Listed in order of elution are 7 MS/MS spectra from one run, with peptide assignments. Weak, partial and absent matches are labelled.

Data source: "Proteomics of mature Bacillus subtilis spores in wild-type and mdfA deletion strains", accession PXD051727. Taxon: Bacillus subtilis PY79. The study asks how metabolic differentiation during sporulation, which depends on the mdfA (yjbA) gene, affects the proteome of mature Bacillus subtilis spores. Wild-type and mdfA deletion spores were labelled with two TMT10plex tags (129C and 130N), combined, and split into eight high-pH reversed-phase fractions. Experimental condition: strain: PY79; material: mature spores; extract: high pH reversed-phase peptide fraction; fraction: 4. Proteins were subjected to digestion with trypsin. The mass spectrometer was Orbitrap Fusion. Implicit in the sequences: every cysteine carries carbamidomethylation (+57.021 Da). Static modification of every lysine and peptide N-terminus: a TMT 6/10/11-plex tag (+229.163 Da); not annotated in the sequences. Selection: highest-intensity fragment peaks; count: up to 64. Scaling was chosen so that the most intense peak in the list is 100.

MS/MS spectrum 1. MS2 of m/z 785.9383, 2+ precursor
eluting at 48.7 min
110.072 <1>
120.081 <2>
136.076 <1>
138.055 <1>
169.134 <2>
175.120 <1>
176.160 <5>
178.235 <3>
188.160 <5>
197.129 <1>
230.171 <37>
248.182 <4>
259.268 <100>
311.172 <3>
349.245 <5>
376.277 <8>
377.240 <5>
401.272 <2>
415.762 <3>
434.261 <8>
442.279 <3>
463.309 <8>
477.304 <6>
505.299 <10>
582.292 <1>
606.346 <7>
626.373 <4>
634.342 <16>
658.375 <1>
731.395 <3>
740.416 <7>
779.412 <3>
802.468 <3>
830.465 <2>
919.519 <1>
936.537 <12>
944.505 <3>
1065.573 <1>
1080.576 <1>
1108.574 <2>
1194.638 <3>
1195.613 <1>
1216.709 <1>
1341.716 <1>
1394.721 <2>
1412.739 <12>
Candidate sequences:
* FGAEPVNYSK at M+1 (99%)
Calculated monoisotopic mass: 1568.8604 Da
Matched intensity: 49%
Source protein: Aerobic glycerol-3-phosphate dehydrogenase (glpD, P18158)
Order taken from the database: none
Interpreted peaks: 120.081 (immonium F), 136.076 (immonium Y), 230.171 (intact tag), 311.172 (internal-PVN), 349.245 (a1), 376.277 (y1), 377.240 (b1), 434.261 (b2), 463.309 (y2), 477.304 (a3), 505.299 (b3), 606.346 (a4), 626.373 (y3), 634.342 (b4), 731.395 (b5), 740.416 (y4), 802.468 (a6), 830.465 (b6), 919.519 (y6-NH3), 936.537 (y6), 944.505 (b7), 1065.573 (y7)

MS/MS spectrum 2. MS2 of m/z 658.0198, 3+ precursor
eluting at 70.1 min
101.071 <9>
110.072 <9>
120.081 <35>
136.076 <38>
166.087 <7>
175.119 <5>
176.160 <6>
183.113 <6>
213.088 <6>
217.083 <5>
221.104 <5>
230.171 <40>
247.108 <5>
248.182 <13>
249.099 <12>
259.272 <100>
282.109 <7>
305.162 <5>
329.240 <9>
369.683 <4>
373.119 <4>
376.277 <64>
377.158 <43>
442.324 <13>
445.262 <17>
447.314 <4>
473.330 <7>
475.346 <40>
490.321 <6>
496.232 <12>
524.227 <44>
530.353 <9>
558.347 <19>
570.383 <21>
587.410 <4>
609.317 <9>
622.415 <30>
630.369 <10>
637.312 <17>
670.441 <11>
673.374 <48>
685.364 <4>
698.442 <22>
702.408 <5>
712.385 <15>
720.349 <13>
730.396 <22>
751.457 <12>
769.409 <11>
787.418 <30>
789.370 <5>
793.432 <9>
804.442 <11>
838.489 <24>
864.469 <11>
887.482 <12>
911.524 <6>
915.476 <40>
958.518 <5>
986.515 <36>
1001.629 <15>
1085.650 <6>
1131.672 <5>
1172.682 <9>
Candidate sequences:
* TNIDGGQAFSEFVK at M+1 (90%)
Calculated monoisotopic mass: 1970.0515 Da
Matched intensity: 48%
Source protein: Surfactin synthase subunit 1 (srfAA, P27206)
Order taken from the database: T1-N2
Interpreted peaks: 101.071 (immonium Q), 120.081 (immonium F), 217.083 (internal-SE), 230.171 (intact tag), 376.277 (y1), 445.262 (b2), 475.346 (y2), 530.353 (a3), 558.347 (b3), 622.415 (y3), 673.374 (b4), 712.385 (b5-H2O), 730.396 (b5), 751.457 (y4), 769.409 (b6-H2O), 787.418 (b6), 838.489 (y5), 887.482 (a7), 915.476 (b7), 958.518 (a8), 986.515 (b8)

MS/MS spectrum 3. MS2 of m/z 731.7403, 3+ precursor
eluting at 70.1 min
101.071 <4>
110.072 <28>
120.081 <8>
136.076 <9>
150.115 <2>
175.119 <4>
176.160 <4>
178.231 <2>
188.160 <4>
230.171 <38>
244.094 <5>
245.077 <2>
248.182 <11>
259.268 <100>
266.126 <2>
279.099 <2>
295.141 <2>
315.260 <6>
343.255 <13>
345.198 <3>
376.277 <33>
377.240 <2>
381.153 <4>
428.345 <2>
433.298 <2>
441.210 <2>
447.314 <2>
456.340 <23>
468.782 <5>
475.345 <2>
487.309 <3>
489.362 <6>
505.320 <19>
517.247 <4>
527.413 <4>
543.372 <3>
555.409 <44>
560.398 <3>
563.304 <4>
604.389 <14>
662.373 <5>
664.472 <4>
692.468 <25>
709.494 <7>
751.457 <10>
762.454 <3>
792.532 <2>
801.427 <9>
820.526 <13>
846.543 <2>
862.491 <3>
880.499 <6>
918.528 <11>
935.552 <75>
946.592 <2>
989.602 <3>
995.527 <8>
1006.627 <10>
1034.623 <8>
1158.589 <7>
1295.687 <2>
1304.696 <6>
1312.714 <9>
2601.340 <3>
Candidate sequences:
* IIVHQDVYDEFVEK at M+1 (99%)
Calculated monoisotopic mass: 2191.1931 Da
Matched intensity: 69%
Source protein: Putative aldehyde dehydrogenase AldY (aldY, P94358)
Order taken from the database: none
Interpreted peaks: 101.071 (immonium Q), 110.072 (immonium H), 120.081 (immonium F), 136.076 (immonium Y), 230.171 (intact tag), 244.094 (internal-QD), 245.077 (internal-DE), 266.126 (internal-HQ), 279.099 (internal-YD), 315.260 (a1), 343.255 (b1), 376.277 (y1), 381.153 (internal-HQD), 428.345 (a2), 456.340 (b2), 487.309 (y2-H2O), 505.320 (y2), 527.413 (a3), 555.409 (b3), 604.389 (y3), 664.472 (a4), 692.468 (b4), 751.457 (y4), 792.532 (a5), 820.526 (b5), 862.491 (y5-H2O), 880.499 (y5), 918.528 (b6-NH3), 935.552 (b6), 995.527 (y6), 1006.627 (a7), 1034.623 (b7), 1158.589 (y7), 1295.687 (b9-NH3), 1312.714 (b9)

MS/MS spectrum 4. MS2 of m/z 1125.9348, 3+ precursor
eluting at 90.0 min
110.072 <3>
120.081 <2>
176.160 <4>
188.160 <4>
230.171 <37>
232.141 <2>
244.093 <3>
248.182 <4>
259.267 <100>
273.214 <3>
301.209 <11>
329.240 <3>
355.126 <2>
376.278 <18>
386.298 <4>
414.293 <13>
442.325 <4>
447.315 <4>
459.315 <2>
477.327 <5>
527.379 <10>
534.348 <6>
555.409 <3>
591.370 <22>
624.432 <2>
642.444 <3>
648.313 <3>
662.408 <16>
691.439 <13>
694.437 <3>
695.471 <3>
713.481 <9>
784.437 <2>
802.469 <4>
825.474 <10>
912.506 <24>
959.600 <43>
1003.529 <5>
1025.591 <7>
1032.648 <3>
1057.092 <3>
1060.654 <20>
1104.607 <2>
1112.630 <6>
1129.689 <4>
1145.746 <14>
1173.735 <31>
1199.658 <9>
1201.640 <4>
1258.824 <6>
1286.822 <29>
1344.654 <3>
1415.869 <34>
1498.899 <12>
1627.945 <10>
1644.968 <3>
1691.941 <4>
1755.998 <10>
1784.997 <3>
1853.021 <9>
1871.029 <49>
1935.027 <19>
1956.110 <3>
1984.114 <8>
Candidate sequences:
* GSIKDTLIEM[Oxidation]EQDLQSSISYAGGTK at M+1 (90%)
* GSIKDTLIEM[Oxidation]EQDLQ[Deamidated]SSISYAGGTK (10%)
Deamidation and a 13C precursor both add about 1 Da.
Calculated monoisotopic mass: 3373.7895 Da
Matched intensity: 64%
Source protein: GMP reductase (guaC, O05269)
Order taken from the database: G1-D5, M10-E11, Q12-D13, L14-Q15
Interpreted peaks under the best match: 230.171 (intact tag), 244.093 (internal-QD), 376.278 (y1), 459.315 (a3), 477.327 (y2), 534.348 (y3), 591.370 (y4), 662.408 (y5), 825.474 (y6), 912.506 (y7), 959.600 (b5), 1025.591 (y8), 1032.648 (a6), 1060.654 (b6), 1112.630 (y9), 1145.746 (a7), 1173.735 (b7), 1199.658 (y10), 1258.824 (a8), 1286.822 (b8), 1415.869 (b9), 1498.899 (b10-CH4SO), 1627.945 (b11-CH4SO), 1691.941 (b11), 1755.998 (b12-CH4SO), 1871.029 (b13-CH4SO), 1935.027 (b13), 1984.114 (b14-CH4SO)

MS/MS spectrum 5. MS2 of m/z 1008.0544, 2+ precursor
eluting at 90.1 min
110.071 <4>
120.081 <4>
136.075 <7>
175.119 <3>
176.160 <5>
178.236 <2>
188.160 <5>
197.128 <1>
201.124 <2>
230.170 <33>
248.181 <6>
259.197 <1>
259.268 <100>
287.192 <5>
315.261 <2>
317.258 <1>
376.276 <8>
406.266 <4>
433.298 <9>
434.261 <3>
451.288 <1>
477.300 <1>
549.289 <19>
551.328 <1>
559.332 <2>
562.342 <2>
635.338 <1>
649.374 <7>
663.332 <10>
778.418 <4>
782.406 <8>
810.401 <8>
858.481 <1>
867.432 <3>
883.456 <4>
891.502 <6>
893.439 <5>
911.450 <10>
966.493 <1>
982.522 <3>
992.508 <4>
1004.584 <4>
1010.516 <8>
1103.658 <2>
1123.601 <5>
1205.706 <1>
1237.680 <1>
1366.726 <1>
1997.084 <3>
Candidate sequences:
* GFDNFTVLLESEGK at M+1 (99%)
Calculated monoisotopic mass: 2013.0825 Da
Matched intensity: 54%
Source protein: RNA-binding protein Hfq (hfq, O31796)
Order taken from the database: none
Interpreted peaks: 120.081 (immonium F), 201.124 (internal-TV), 230.170 (intact tag), 259.197 (a1), 287.192 (b1), 376.276 (y1), 406.266 (a2), 433.298 (y2), 434.261 (b2), 549.289 (b3), 562.342 (y3), 635.338 (a4), 649.374 (y4), 663.332 (b4), 778.418 (y5), 782.406 (y12-NH3++), 810.401 (b5), 883.456 (a6), 891.502 (y6), 893.439 (b6-H2O), 911.450 (b6), 982.522 (a7), 992.508 (b7-H2O), 1004.584 (y7), 1010.516 (b7), 1103.658 (y8), 1123.601 (b8)

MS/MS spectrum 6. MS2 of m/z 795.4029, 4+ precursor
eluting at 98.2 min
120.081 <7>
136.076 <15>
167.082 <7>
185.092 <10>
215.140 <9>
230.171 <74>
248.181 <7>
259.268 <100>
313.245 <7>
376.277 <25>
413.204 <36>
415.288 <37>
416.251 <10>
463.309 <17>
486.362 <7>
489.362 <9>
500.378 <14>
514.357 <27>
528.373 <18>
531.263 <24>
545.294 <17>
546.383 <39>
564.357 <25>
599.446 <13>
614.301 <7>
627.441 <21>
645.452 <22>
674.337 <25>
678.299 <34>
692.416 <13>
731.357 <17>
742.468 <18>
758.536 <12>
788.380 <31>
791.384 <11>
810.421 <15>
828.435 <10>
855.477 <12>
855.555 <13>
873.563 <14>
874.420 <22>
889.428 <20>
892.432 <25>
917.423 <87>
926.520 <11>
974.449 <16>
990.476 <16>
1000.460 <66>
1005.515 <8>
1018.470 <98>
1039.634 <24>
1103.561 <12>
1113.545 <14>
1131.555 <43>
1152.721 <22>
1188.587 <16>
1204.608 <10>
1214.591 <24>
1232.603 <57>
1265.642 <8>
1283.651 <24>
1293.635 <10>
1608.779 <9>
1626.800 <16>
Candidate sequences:
* DADM[Oxidation]ITITGCGNDLIDSVLAYQTSK at M+3 (55%)
* DADM[Oxidation]ITITGCGN[Deamidated]DLIDSVLAYQTSK at M+2 (35%)
Deamidation and a 13C precursor both add about 1 Da.
Source protein: Spore germination lipase LipC (lipC, P42969)
Interpreted peaks under the best match: 136.076 (immonium Y), 230.171 (intact tag), 376.277 (y1), 463.309 (y2), 531.263 (b3), 564.357 (y3), 614.301 (b4-CH4SO), 678.299 (b4), 692.416 (y4), 791.384 (b5), 828.435 (b6-CH4SO), 855.477 (y5), 874.420 (b6-H2O), 892.432 (b6), 926.520 (y6), 1005.515 (b7)

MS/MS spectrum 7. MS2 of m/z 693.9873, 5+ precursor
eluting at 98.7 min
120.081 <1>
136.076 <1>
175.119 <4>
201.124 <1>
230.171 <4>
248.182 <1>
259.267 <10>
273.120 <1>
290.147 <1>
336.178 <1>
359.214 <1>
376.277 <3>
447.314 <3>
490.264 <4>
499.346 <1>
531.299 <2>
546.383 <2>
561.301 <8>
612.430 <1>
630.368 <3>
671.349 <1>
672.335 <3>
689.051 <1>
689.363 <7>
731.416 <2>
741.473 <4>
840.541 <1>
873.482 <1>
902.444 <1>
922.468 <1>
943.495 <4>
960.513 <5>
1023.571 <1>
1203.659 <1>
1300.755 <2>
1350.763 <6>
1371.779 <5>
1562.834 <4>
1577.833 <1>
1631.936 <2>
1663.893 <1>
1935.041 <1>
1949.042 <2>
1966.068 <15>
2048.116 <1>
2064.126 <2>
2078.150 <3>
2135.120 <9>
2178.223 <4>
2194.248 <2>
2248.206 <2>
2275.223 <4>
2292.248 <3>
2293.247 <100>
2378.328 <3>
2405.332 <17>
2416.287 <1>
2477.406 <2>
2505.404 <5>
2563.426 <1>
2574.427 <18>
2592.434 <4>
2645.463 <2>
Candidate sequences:
* ETAVTPDKAPPREDVIDLVSALQASIDR at M+1 (99%)
Calculated monoisotopic mass: 3463.8928 Da
Matched intensity: 69%
Source protein: Non-homologous end joining protein Ku (ku, O34859)
Order taken from the database: T2-A3, P6-D7, A9-D14, L18-V19, A21-L22, S25-I26
Interpreted peaks: 175.119 (y1), 201.124 (internal-VT), 230.171 (intact tag), 273.120 (y2-NH3), 290.147 (y2), 336.178 (y6-H2O++), 359.214 (b1), 490.264 (y4), 531.299 (b3), 561.301 (y5), 630.368 (b4), 671.349 (y6-H2O), 672.335 (y6-NH3), 689.051 (b15+++), 689.363 (y6), 731.416 (b5), 873.482 (y8), 943.495 (b7), 960.513 (y9), 1300.755 (b8), 1949.042 (b14-NH3), 1966.068 (b14), 2048.116 (b15-NH3), 2178.223 (b16), 2275.223 (b17-H2O), 2293.247 (b17), 2477.406 (a19), 2505.404 (b19), 2574.427 (b20-H2O), 2592.434 (b20), 2645.463 (b21-H2O)